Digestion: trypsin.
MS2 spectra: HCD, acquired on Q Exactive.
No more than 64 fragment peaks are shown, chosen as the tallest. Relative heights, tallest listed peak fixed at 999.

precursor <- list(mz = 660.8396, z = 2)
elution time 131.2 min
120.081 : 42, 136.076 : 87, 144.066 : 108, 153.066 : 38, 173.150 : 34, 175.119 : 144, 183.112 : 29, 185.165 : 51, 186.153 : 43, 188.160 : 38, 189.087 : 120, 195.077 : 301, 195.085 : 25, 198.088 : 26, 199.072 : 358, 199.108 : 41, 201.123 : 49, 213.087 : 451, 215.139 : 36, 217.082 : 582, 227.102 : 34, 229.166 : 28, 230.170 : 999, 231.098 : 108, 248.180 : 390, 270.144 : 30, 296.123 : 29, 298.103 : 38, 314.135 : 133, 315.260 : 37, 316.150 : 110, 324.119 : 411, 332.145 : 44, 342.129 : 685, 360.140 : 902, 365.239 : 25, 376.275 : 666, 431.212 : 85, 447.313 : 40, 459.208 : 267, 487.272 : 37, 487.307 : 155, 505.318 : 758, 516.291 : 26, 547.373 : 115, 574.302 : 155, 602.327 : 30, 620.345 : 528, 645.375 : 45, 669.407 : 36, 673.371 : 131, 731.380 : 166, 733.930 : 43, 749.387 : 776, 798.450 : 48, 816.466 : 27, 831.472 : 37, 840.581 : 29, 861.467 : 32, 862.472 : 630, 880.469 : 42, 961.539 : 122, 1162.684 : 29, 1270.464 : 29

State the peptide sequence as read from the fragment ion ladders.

The precursor at m/z 660.8396, charge 2+, has a neutral mass of 1319.665 Da.

y series, reading in from the C-terminus, initial value water plus a proton (19.018):
y1 376.275: +357.257 = K(+229.16)
y2 505.318: +129.043 = E
y3 620.345: +115.027 = D
y4 749.387: +129.042 = E
y5 862.472: +113.085 = L/I
y6 961.539: +99.067 = V
Gap between the last y ion and the whole peptide (MH+): 359.13 = a gap that this step does not resolve

b series | from N-terminus | start H+ (1.007):
b1 144.066: +143.059 = T with the terminal +42.01
b2 231.098: +87.032 = S
b3 360.140: +129.042 = E
b4 459.208: +99.068 = V

Match: [Acetyl]-TSEVIEDEK[TMT6plex], calculated mass 1319.666 Da. The ladders do not distinguish L from I.

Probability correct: 0.99
Peaks accounted for: 144.066 -> b1 | 189.087 -> int SE-CO | 199.072 -> int SE-H2O | 213.087 -> b2-H2O | 217.082 -> int SE | 230.170 -> whole tag | 231.098 -> b2 | 316.150 -> int SEV | 332.145 -> a3 | 342.129 -> b3-H2O | 360.140 -> b3 | 376.275 -> y1 | 431.212 -> a4 | 459.208 -> b4 | 487.307 -> y2-H2O | 505.318 -> y2 | 620.345 -> y3 | 731.380 -> y4-H2O | 749.387 -> y4 | 862.472 -> y5 | 961.539 -> y6